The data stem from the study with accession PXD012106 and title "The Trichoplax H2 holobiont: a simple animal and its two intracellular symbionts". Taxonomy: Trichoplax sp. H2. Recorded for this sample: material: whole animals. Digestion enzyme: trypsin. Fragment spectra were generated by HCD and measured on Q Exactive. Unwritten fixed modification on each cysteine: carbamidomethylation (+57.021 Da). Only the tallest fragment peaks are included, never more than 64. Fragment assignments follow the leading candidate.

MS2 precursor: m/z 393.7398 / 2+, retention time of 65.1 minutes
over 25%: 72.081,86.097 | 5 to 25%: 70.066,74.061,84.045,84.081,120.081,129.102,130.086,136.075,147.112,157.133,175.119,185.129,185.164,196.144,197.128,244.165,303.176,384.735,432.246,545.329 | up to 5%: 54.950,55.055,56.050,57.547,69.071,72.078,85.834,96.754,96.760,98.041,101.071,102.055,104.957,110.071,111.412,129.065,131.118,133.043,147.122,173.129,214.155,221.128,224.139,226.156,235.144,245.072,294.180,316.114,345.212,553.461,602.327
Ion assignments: 147.11 y1 +K, 244.17 y2 +P, 345.21 y3 +T, 432.25 y4 +S, 545.33 y5 +L, 129.10 y1-H2O, 130.09 y1-NH3, 226.16 y2-H2O, 224.14 b2-H2O, 101.07 a1, 214.16 a2, 384.74 parent-H2O²⁺, 70.07 imm(P), 74.06 imm(T), 84.05 imm(Q-NH3), 84.08 imm(K-NH3), 86.10 imm(L/I)
ID: QILSTPK (firm, 99%)
PTMs: none; Calculated mass: 785.4647 Da; From protein: N-alpha-acetyltransferase 15, NatA auxiliary subunit (TRIADDRAFT_25871, B3RYH3); Precursor neutral mass: 785.465 Da; Residues whose order the peaks leave open: Q1-I2